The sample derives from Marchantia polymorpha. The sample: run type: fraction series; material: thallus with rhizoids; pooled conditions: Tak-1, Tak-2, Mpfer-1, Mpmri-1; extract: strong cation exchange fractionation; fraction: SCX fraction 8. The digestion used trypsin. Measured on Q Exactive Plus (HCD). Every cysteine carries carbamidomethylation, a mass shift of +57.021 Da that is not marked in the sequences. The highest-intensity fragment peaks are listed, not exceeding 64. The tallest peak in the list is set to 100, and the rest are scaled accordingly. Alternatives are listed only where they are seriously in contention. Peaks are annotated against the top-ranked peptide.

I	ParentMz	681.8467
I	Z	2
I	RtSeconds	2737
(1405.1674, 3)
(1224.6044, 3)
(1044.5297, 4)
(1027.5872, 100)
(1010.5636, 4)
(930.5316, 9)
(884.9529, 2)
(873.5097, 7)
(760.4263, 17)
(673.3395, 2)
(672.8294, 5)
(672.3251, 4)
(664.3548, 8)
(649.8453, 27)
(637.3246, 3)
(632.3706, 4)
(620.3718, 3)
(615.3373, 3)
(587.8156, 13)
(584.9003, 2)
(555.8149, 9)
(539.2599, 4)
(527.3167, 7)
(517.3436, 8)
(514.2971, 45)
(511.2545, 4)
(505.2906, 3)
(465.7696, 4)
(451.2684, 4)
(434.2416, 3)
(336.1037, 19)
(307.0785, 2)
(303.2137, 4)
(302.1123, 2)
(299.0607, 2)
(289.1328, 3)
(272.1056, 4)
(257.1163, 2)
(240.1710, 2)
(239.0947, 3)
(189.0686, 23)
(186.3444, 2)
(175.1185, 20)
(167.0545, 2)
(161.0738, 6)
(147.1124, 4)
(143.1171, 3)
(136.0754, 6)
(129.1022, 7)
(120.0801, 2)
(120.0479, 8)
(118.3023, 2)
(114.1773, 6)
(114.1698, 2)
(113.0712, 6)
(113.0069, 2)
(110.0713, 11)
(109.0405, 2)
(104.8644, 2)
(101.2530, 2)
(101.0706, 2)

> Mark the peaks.
175.1185 -> y1 | 303.2137 -> y2 | 517.3436 -> y4 | 632.3706 -> y5 | 760.4263 -> y6 | 873.5097 -> y7 | 930.5316 -> y8 | 465.7696 -> y8^2 | 1027.5872 -> y9 | 514.2971 -> y9^2 | 587.8156 -> y10^2 | 189.0686 -> b2 | 336.1037 -> b3 | 1010.5636 -> y9-NH3 | 505.2906 -> y9-H2O^2 | 555.8149 -> y10-CH4SO^2 | 272.1056 -> b3-CH4SO | 539.2599 -> b6-CH4SO | 161.0738 -> a2 | 649.8453 -> p-CH4SO^2 | 101.0706 -> immonium Q

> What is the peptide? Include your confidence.
GMM(+15.99)PGIQDTLKR
Posterior probability: 99%

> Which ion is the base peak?
What appears at m/z 1027.5872 is y9, namely the last 9 residues (PGIQDTLKR), charge 1+.

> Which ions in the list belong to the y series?
y1, y2, y4, y5, y6, y7, y8, y9 and y10.